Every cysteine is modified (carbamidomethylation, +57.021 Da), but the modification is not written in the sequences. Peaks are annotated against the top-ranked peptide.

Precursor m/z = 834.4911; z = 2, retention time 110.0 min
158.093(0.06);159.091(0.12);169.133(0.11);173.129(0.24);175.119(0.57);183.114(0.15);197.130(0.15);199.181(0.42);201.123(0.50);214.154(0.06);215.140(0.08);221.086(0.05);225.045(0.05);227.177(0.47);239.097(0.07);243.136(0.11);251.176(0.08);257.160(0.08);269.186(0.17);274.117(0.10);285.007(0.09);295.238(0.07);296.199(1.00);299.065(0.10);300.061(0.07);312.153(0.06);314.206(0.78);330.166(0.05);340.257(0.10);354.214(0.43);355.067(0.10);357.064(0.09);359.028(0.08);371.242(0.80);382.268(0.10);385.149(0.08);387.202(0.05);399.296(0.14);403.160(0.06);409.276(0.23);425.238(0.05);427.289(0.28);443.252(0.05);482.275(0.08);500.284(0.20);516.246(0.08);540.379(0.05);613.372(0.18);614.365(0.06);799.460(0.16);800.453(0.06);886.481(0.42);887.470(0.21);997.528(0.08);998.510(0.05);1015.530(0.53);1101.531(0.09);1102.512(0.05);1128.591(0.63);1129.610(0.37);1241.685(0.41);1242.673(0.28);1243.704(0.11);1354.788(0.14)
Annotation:
y1-NH3	158.093
W immonium	159.091
int. PV-CO	169.133
a2	173.129
y1	175.119
b2-H2O	183.114
int. PV	197.130
int. LL-CO	199.181
b2	201.123
int. IE-CO	215.140
int. LL	227.177
int. IE	243.136
y2-NH3	257.160
int. SW	274.117
b3-H2O	296.199
b3	314.206
int. IES	330.166
y3-NH3	354.214
y3	371.242
int. ESW-H2O	385.149
int. SWL	387.202
a4	399.296
int. ESW	403.160
b4-H2O	409.276
b4	427.289
int. LIES	443.252
y4-H2O	482.275
y4	500.284
int. IESW	516.246
b5	540.379
y5	613.372
y6	799.460
y7	886.481
y8-H2O	997.528
y8-NH3	998.510
y8	1015.530
y9	1128.591
y10	1241.685
y11	1354.788
Potential peptides:
#1 ISLLLIESWLEPVR [99%]
Mods: none | Monoisotopic mass: 1666.9658 Da | Precursor error: +1.1 ppm | Intensity explained: 80% | Bonds covered: 11 of 13 | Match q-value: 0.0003

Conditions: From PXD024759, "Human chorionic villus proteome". The origin of the sample is Homo sapiens. Experimental condition: material: chorionic villus. The protease used was trypsin. MS instrument: Q Exactive.